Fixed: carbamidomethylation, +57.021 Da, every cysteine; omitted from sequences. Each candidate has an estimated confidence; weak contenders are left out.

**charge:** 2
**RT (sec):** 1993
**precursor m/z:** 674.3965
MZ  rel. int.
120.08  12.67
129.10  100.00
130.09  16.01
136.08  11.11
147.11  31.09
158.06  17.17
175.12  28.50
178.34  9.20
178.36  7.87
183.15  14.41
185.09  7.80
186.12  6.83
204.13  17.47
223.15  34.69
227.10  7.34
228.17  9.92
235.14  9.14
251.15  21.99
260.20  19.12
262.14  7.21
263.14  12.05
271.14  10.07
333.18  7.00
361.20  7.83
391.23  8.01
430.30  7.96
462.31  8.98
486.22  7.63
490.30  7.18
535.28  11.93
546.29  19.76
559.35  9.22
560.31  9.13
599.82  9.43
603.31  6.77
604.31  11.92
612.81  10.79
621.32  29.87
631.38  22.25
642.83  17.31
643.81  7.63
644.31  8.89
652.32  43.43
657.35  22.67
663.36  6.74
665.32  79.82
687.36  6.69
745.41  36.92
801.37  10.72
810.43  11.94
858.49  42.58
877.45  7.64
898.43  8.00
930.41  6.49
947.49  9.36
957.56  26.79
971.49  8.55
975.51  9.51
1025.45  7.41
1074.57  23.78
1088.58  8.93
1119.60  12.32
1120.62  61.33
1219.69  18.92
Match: KVYVIGEEGILK
Match probability: 99%
Other contenders: none in contention
PTMs: none
Error: -1.9 ppm
Explained intensity: 38%
Bond coverage: 10 of 11
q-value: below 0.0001
Observed mass: 1346.778 Da
Peak labels: y1-18 129.10; y1-17 130.09; imm Y 136.08; y1 147.11; b2 228.17; y2 260.20; b3 391.23; y4 430.30; a4 462.31; b4 490.30; y5 559.35; y7 745.41; y8 858.49; y9 957.56; b9 975.51; y10 1120.62; y11 1219.69

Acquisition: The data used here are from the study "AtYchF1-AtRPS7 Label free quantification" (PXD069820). Source species: Arabidopsis thaliana. Recorded for this sample: material: whole seedlings; time: 11 days old. Peptides were generated by digestion with trypsin. Peptides were fragmented with HCD and the spectra were recorded on Orbitrap Fusion Lumos.